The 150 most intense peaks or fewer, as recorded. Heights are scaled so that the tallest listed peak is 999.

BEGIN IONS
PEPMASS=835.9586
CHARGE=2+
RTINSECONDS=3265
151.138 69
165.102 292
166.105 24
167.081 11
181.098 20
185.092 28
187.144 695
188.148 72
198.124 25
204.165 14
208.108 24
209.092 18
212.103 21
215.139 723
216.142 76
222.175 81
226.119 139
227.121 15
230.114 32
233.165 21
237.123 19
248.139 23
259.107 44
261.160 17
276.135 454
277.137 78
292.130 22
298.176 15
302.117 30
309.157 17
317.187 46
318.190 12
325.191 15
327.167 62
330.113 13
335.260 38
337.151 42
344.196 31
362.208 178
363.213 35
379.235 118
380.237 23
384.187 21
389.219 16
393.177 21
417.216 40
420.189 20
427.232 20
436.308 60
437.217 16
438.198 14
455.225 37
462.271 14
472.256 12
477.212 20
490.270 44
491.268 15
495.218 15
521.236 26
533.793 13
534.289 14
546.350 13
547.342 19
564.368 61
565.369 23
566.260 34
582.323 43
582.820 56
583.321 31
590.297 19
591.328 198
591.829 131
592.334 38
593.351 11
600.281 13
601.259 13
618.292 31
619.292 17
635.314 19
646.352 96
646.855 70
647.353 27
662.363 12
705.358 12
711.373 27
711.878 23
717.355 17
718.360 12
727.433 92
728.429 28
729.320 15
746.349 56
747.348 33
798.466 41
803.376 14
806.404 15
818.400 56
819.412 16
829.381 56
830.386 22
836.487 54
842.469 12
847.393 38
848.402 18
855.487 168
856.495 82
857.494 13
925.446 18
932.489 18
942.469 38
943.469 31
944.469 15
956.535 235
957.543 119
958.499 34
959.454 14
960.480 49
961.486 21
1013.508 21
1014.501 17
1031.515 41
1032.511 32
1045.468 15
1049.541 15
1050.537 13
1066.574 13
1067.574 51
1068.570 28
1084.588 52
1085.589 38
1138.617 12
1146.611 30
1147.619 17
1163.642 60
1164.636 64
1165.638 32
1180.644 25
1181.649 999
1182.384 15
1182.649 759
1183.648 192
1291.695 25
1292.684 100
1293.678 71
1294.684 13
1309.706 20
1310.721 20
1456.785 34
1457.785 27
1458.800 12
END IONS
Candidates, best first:
1. TLFQPQTGAYQTLAK[Label:2H(4)]	almost certain
Molecular formula: C76H115[2H]4N19O23; Bonds covered: 13 of 14; Organism: Homo sapiens; Residues whose order the peaks leave open: T1-L2
Annotation:
151.138,y1
222.175,y2
335.260,y3
436.308,y4
564.368,y5
727.433,y6
798.466,y7
855.487,y8
956.535,y9
1084.588,y10
1181.649,y11
591.328,y11++
1309.706,y12
1456.785,y13
215.139,b2
362.208,b3
490.270,b4
204.165,y2-H2O
546.350,y5-H2O
547.342,y5-NH3
1067.574,y10-NH3
533.793,y10-H2O++
534.289,y10-NH3++
1163.642,y11-H2O
582.323,y11-H2O++
582.820,y11-NH3++
1291.695,y12-H2O
1292.684,y12-NH3
646.352,y12-H2O++
344.196,b3-H2O
472.256,b4-H2O
187.144,a2
462.271,a4
198.124,int QP-CO
212.103,int QT-H2O
226.119,int QP
230.114,int QT
233.165,int LF-CO
248.139,int FQ-CO
261.160,int LF
276.135,int FQ
292.130,int YQ
309.157,int PQT-H2O
327.167,int PQT
384.187,int PQTG
389.219,int LFQ
393.177,int YQT
420.189,int GAYQ
455.225,int QPQT
618.292,int PQTGAY
188.148,a2 isotope
216.142,b2 isotope
227.121,int QP isotope
277.137,int FQ isotope
363.213,b3 isotope
565.369,y5 isotope
583.321,y11-NH3++ isotope
591.829,y11++ isotope
592.334,y11++ 2nd isotope
619.292,int PQTGAY isotope
646.855,y12-H2O++ isotope
647.353,y12-H2O++ 2nd isotope
856.495,y8 isotope
857.494,y8 2nd isotope
957.543,y9 isotope
1068.570,y10-NH3 isotope
1085.589,y10 isotope
1164.636,y11-H2O isotope
1165.638,y11-H2O 2nd isotope
1182.649,y11 isotope
1183.648,y11 2nd isotope
1293.678,y12-NH3 isotope
1294.684,y12-NH3 2nd isotope
1457.785,y13 isotope
1458.800,y13 2nd isotope

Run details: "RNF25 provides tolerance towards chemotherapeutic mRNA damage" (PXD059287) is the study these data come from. Sample origin: Homo sapiens. Experimental condition: strain: HAP1; material: cells; dose: 5 µM; time: 4 hours; extract: diGly (ubiquitin remnant) peptide enrichment. Proteins were proteolysed with trypsin. Acquisition details: instrument Q Exactive Plus, fragmentation HCD.